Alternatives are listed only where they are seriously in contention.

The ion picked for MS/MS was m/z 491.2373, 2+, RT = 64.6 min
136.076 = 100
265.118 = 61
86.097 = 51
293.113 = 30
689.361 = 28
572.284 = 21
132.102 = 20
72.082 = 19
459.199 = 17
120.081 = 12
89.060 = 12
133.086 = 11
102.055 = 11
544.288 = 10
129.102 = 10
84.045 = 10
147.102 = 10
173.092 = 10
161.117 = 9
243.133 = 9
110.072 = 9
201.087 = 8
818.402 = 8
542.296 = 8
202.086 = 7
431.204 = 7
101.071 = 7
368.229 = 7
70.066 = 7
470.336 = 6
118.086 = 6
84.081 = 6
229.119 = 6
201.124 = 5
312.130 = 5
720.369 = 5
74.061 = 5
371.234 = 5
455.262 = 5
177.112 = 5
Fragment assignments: y1 +V at 118.086 | y3 +HI at 368.229 | y4 +S at 455.262 | y5 +S at 542.296 | y6 +F at 689.361 | y7 +E at 818.402 | b2 +YE at 293.113 | a2 at 265.118 | int. SSH at 312.130 | int. FSSH at 459.199 | imm V at 72.082 | imm E-H2O at 84.045 | imm L/I at 86.097 | imm E at 102.055 | imm H at 110.072 | imm F at 120.081 | imm Y at 136.076
Match: YEFSSHIV
Chance of being right: 99%
Mods: none | Formula: C46H64N10O14 | Precursor mass error: -0.3 ppm | Explained intensity: 66% | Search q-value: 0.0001 | Residues the ladder does not order: H6-I7

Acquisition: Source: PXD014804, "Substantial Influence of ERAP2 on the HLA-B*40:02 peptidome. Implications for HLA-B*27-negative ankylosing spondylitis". The specimen is from Homo sapiens. Sample details: strain: HMy2.C1R transfected with HLA-B*40:02; material: B lymphoblastoid cells; extract: HLA class I-bound peptides (W6/32 immunoaffinity, acid elution). The analysis was done without digesting the sample with a protease. Instrument: Q Exactive, HCD.